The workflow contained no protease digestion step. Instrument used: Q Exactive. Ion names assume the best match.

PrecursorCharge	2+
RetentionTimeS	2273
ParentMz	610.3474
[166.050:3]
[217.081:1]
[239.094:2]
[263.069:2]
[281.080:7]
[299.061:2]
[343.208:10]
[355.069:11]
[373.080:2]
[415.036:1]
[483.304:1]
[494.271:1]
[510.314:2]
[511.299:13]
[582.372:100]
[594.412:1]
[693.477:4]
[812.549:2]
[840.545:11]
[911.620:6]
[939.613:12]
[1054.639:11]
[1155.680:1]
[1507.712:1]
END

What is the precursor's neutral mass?
Taking the proton mass 1.00728 off the m/z and then multiplying by 2 gives 1218.680 Da.

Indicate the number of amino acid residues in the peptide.
The peptide is 10 residues long.

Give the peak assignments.
281.080 is y(2); 594.412 is b(5); 693.477 is b(6); 840.545 is b(7); 939.613 is b(8); 1054.639 is b(9); 217.081 is y(2)-64; 263.069 is y(2)-18; 812.549 is a(7); 911.620 is a(8)

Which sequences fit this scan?
KPRIVVFVDM[Oxidation] (0.99)

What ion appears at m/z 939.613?
At m/z 939.613: b(8), corresponding to the first 8 residues (KPRIVVFV), charge 1+.